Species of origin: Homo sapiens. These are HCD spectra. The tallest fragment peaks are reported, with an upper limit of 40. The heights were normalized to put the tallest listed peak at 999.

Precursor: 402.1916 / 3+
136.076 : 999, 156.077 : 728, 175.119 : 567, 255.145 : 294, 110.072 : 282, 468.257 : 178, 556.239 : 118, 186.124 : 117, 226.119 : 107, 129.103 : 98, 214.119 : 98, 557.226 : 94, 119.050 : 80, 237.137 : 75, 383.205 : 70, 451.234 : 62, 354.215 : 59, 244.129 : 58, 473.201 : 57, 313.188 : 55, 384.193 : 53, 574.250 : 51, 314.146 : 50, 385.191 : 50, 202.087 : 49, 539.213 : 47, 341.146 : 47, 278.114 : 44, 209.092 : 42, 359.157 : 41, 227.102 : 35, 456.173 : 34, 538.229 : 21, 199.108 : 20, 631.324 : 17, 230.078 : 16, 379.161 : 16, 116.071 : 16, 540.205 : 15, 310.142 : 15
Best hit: DKDNTYNVVH (secure)
Theoretical neutral mass: 1203.5520 Da
Precursor error: +0.8 ppm
Cleavages seen: 8 of 9
Source protein: Dual specificity tyrosine-phosphorylation-regulated kinase 4 (DYRK4, Q9NR20)
Location: 159-168
Observed mass: 1203.553 Da
Ion assignments:
110.072 immonium H
136.076 immonium Y
156.077 y1
186.124 int NV-28
214.119 int NV
226.119 b2-18
227.102 b2-17
230.078 int DN
237.137 y2-18
244.129 b2
255.145 y2
278.114 int YN
313.188 int NVV
341.146 b3-18
354.215 y3
359.157 b3
379.161 int NTY
451.234 y4-17
456.173 b4-17
468.257 y4
473.201 b4
556.239 b5-18
557.226 b5-17
574.250 b5
631.324 y5